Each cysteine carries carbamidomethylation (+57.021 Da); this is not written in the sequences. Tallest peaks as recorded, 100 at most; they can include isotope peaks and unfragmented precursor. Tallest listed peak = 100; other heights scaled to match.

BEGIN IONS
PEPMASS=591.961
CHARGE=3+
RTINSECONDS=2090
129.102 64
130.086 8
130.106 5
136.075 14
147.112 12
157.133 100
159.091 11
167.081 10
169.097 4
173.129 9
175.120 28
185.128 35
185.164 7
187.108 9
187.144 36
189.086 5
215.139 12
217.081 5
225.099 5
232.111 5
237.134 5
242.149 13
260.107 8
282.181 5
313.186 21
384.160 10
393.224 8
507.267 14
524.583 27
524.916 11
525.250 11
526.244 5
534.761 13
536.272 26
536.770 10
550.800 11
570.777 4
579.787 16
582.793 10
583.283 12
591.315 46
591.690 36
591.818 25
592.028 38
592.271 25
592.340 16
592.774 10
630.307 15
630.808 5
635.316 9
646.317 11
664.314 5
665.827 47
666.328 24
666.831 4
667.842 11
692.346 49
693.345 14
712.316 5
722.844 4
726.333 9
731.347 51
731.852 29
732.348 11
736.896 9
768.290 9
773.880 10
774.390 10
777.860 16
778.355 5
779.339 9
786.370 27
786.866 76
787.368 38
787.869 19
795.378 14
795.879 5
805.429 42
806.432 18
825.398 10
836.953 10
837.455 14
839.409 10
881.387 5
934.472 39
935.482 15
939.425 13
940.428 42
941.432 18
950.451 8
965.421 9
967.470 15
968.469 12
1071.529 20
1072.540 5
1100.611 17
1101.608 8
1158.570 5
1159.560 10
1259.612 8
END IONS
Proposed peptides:
  ALQMATSHELGQNFAR (confident)
Modifications: none
Molecular formula: C75H120N24O24S
Matched intensity: 51%
Bonds covered: 12 of 15
From protein: Proline--tRNA ligase (proS, Q0RBM4)
Residues: 221-236
Observed mass: 1772.861 Da
Residues whose order the peaks leave open: A1-L2, G11-Q12, F14-A15
Fragment assignments:
- 157.133: a2
- 175.120: y1
- 185.128: b2
- 189.086: internal TS
- 225.099: internal SH
- 232.111: internal QM-28
- 242.149: internal LQ
- 260.107: internal QM
- 313.186: b3
- 393.224: y3
- 507.267: y4
- 536.272: y9^2
- 536.770: y9^2 iso1
- 570.777: y10-18^2
- 579.787: y10^2
- 630.307: y11^2
- 630.808: y11^2 iso1
- 665.827: y12^2
- 666.328: y12^2 iso1
- 666.831: y12^2 iso2
- 692.346: y6
- 693.345: y6 iso1
- 731.347: y13^2
- 731.852: y13^2 iso1
- 732.348: y13^2 iso2
- 786.370: y14-18^2
- 786.866: y14-17^2
- 787.368: y14-17^2 iso1
- 787.869: y14-17^2 iso2
- 795.378: y14^2
- 795.879: y14^2 iso1
- 805.429: y7
- 806.432: y7 iso1
- 934.472: y8
- 935.482: y8 iso1
- 1071.529: y9
- 1072.540: y9 iso1
- 1158.570: y10
- 1259.612: y11

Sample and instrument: Species of origin: Frankia alni. Proteogenomic comparison of the nitrogen-fixing actinobacterium Frankia alni in symbiosis (Alnus glutinosa root nodules, 21 days after inoculation) with nitrogen-replete pure cultures grown on propionate and ammonium. Proteins were quantified by spectral counting to find those more or less abundant in nodules. The proteins had been digested by trypsin. What were the spectra measured on? Q Exactive HF.